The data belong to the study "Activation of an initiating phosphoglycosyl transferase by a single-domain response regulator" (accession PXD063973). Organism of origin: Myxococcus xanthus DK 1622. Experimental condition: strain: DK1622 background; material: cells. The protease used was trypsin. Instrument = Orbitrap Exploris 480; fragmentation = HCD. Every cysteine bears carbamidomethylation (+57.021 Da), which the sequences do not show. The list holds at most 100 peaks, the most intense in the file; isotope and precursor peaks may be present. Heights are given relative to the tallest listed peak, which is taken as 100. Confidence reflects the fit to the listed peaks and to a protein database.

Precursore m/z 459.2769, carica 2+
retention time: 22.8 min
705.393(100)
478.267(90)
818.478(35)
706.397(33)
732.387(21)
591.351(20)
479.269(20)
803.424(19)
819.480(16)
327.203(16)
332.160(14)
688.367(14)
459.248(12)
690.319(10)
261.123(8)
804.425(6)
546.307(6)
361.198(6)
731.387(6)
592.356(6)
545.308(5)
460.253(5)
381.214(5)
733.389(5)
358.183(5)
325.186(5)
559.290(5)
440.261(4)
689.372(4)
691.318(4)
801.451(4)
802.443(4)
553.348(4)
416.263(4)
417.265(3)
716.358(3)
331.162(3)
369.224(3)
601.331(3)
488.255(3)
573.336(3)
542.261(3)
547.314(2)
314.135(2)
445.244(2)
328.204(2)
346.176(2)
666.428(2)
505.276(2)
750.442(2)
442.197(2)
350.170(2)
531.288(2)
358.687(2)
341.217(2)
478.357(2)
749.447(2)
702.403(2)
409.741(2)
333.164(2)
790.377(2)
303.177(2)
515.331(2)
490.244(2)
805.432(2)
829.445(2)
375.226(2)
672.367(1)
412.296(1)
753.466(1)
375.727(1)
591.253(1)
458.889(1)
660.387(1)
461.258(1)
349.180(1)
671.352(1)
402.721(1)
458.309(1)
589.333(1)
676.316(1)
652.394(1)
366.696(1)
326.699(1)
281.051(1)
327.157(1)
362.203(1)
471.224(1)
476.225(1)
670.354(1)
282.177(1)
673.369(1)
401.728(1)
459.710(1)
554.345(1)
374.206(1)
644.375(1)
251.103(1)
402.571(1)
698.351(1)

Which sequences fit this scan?
VLNLPYAK
Probability: 0.99

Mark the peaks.
261.123 (internal PY), 325.186 (internal NLP), 327.203 (b3), 328.204 (b3 isotope), 332.160 (internal PYA), 333.164 (internal PYA isotope), 341.217 (internal LNL), 374.206 (internal LPY), 381.214 (y3), 409.741 (y7++), 445.244 (internal LPYA), 460.253 (y4-H2O), 461.258 (y4-H2O isotope), 478.267 (y4), 479.269 (y4 isotope), 591.351 (y5), 592.356 (y5 isotope), 688.367 (y6-NH3), 689.372 (y6-NH3 isotope), 705.393 (y6), 706.397 (y6 isotope), 801.451 (y7-NH3), 818.478 (y7), 819.480 (y7 isotope)

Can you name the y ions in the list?
y3, y4, y5, y6 and y7.

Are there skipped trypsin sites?
None.